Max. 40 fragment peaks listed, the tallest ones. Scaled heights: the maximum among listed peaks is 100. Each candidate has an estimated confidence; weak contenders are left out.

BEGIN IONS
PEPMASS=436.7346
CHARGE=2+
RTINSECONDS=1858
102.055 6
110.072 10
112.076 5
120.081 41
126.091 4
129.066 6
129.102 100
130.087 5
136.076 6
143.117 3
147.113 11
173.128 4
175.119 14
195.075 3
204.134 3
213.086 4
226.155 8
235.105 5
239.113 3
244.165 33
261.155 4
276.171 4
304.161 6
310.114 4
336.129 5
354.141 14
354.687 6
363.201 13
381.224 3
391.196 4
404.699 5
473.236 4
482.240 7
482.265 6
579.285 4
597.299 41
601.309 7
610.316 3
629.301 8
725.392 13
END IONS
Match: FKDTHPK (very high)
Mods: none | Monoisotopic mass: 871.4552 Da | Error: -0.6 ppm | Explained intensity: 76% | Bond coverage: 6 of 6 | Measured neutral mass: 871.455 Da
Interpreted peaks:
* 147.113 = y1
* 244.165 = y2
* 381.224 = y3
* 597.299 = y5
* 725.392 = y6
* 363.201 = y6^2
* 276.171 = b2
* 391.196 = b3
* 629.301 = b5
* 129.102 = y1-H2O
* 130.087 = y1-NH3
* 226.155 = y2-H2O
* 579.285 = y5-H2O
* 354.687 = y6-NH3^2
* 601.309 = a5
* 239.113 = int(TH)
* 336.129 = int(DTH-H2O)
* 354.141 = int(DTH)
* 110.072 = imm. H
* 120.081 = imm. F

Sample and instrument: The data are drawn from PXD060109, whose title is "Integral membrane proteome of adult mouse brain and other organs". Sample organism: Mus musculus. Sample details: genotype: wild type; material: bladder; extract: integral membrane fraction (carbonate-extracted); time: adult. Protease for the digest: trypsin.